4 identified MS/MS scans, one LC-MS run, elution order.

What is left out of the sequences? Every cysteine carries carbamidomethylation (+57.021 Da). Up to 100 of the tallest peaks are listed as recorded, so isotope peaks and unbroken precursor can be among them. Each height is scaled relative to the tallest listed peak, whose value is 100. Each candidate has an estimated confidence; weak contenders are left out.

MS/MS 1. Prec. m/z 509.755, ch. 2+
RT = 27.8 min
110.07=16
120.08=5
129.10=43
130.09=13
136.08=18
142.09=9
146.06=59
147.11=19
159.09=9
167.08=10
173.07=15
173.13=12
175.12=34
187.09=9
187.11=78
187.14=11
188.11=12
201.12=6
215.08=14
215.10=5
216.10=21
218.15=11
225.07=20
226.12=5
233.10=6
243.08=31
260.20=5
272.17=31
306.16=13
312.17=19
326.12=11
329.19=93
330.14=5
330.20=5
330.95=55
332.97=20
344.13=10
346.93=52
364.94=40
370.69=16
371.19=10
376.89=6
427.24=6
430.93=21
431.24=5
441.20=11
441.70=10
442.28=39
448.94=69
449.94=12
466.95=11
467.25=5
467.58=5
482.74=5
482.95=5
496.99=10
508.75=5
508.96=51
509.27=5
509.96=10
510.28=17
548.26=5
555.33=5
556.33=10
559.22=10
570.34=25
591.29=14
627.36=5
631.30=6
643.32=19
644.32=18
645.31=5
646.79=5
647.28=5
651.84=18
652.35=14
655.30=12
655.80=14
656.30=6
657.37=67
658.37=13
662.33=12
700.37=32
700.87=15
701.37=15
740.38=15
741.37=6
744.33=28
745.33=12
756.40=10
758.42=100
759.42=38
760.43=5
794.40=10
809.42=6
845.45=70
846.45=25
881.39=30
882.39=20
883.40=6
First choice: [Acetyl]-MSTSQIPGR (0.99)
Bond coverage: 7 of 8
Protein: Casein kinase I isoform delta (CSNK1D, P48730)
Taxon: Homo sapiens
Precursor neutral mass: 1017.495 Da
What each peak is:
y7	758.42
y3	329.19
y8	845.45
y6	657.37
a1	146.06
y4	442.28
y7 isotope	759.42
y1	175.12
b2-H2O	243.08
y8 isotope	846.45
y5	570.34
y3-NH3	312.17
y6 isotope	658.37
b5-H2O	559.22
b3-H2O	344.13
a2	233.10
y7 2nd isotope	760.43
y3 isotope	330.20

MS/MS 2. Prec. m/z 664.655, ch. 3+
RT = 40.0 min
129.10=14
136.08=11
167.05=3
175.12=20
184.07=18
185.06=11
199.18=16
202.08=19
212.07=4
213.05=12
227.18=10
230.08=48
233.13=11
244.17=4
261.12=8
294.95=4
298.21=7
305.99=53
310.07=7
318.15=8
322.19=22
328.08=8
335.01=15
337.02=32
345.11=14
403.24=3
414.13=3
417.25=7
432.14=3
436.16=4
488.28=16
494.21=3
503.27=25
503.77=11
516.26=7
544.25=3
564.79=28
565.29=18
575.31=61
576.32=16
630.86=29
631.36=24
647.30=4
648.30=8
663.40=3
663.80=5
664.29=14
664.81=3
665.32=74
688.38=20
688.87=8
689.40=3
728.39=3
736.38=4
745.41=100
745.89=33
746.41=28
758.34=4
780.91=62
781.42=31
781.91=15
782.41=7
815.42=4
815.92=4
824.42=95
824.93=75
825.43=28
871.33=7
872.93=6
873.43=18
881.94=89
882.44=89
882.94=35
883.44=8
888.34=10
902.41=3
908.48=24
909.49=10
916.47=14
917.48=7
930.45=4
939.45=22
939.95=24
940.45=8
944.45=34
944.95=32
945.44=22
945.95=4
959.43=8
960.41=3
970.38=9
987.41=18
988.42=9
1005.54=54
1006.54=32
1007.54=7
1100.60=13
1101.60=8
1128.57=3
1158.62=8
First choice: NDDSANDRVPYGISAIER (0.99)
Bond coverage: 13 of 17
Protein: Protein FAM110B (FAM110B, Q8TC76)
Taxon: Homo sapiens
Precursor neutral mass: 1990.943 Da
What each peak is:
y15++	824.42
y16++ isotope	882.44
y16++	881.94
y15++ isotope	824.93
y14++	780.91
y5	575.31
y9	1005.54
b2	230.08
y16++ 2nd isotope	882.94
y9 isotope	1006.54
y14++ isotope	781.42
y11++	630.86
y15++ 2nd isotope	825.43
y9++	503.27
y17++ isotope	939.95
y8	908.48
y11++ isotope	631.36
y17++	939.45
y1	175.12
y12++	688.38
a2	202.08
y16-NH3++	873.43
b9	987.41
y4	488.28
y5 isotope	576.32
y14++ 2nd isotope	781.91
b3	345.11
b2-NH3	213.05
internal PY-CO	233.13
y9++ isotope	503.77
Imm-Y	136.08
b8	888.34
y8 isotope	909.49
b9-NH3	970.38
b9 isotope	988.42
y12++ isotope	688.87
y16++ 3rd isotope	883.44
b3-NH3	328.08
internal PY	261.12
y17++ 2nd isotope	940.45
internal PYG	318.15
y3	417.25
b8-NH3	871.33
y9 2nd isotope	1007.54
y16-H2O++	872.93
b2-H2O	212.07
y15-H2O++ isotope	815.92
y15-H2O++	815.42
y13-H2O++	736.38
b8-NH3++	436.16
y17-H2O++	930.45
b4	432.14
b9++	494.21
b4-H2O	414.13
y7-NH3	728.39

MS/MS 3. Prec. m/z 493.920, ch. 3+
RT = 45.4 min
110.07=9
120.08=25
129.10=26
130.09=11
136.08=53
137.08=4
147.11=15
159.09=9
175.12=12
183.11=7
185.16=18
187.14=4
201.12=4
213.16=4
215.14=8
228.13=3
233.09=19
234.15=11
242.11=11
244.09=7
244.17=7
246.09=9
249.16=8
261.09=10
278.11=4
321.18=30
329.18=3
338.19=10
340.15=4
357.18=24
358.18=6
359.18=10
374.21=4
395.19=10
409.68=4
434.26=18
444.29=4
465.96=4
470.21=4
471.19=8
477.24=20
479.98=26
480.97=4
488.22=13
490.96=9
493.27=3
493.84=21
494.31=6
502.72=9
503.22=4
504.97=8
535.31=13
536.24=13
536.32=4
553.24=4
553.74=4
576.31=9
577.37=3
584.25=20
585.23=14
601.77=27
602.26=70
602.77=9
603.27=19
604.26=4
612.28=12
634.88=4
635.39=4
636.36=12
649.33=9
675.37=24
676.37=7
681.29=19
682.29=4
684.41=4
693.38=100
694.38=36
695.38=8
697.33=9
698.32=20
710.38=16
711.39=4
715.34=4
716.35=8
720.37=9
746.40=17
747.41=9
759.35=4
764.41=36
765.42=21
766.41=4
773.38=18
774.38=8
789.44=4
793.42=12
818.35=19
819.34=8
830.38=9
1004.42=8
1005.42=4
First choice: QDLMNIAGTTLSSK at M+1 (0.90)
Bond coverage: 12 of 13
Protein: T-complex protein 1 subunit beta (CCT2, P78371)
Taxon: Homo sapiens
Precursor neutral mass: 1478.738 Da (M+1 peak)
What each peak is:
y7	693.38
b5	602.26
y7 isotope	694.38
y8	764.41
y3	321.18
y1-H2O	129.10
y7-H2O	675.37
b3	357.18
y8 isotope	765.42
b6-NH3	698.32
b5-H2O	584.25
b5 isotope	603.27
y4	434.26
y8-H2O	746.40
y1	147.11
b5-NH3	585.23
b4	488.22
y5	535.31
y6	636.36
y2	234.15
y1-NH3	130.09
y7-H2O++	338.19
internal LMN	359.18
internal MN	246.09
b6-H2O	697.33
y7 2nd isotope	695.38
b6 isotope	716.35
b4-NH3	471.19
internal TL	215.14
b2	244.09
internal LS-H2O	183.11
y7-H2O isotope	676.37
b3 isotope	358.18
b4-H2O	470.21
b3-NH3	340.15
y5 isotope	536.32
internal LS	201.12
internal TL-CO	187.14
b6	715.34
internal NI	228.13
a3	329.18

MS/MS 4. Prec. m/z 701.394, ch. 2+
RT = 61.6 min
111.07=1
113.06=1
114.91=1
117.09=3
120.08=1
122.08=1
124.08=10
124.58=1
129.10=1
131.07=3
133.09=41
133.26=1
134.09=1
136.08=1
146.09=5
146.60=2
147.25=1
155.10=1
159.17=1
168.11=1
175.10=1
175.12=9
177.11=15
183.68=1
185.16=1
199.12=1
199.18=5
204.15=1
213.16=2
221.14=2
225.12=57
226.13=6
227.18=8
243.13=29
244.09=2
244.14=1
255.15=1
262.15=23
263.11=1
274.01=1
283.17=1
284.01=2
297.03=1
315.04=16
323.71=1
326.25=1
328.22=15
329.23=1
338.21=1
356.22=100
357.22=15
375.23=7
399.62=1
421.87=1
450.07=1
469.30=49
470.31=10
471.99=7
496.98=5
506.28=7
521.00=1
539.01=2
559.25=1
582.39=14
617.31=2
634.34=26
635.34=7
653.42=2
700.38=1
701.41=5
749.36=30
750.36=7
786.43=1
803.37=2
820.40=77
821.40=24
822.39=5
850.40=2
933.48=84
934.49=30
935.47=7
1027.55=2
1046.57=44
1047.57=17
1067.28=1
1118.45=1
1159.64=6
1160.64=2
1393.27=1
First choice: [Acetyl]-TVLLLADQMISR (0.99)
Bond coverage: 10 of 11
Precursor neutral mass: 1400.773 Da
What each peak is:
b3	356.22
y8	933.48
y7	820.40
b2-H2O	225.12
b4	469.30
y9	1046.57
y8 isotope	934.49
y6	749.36
b2	243.13
y5	634.34
y7 isotope	821.40
y2	262.15
y9 isotope	1047.57
b3 isotope	357.22
a3	328.22
b5	582.39
b4 isotope	470.31
y1	175.12
internal LL	227.18
y5 isotope	635.34
y6 isotope	750.36
y3	375.23
y4	506.28
y10	1159.64
b2-H2O isotope	226.13
internal LL-CO	199.18
y10 isotope	1160.64
b6	653.42
b9	1027.55
y5-NH3	617.31
internal VL	213.16
y7-NH3	803.37
internal DQ	244.09
a3 isotope	329.23
b2 isotope	244.14
b3-H2O	338.21
internal VLL	326.25
internal VL-CO	185.16

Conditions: Species sampled: Homo sapiens. The protease here was trypsin. Tandem mass spectra were obtained by HCD.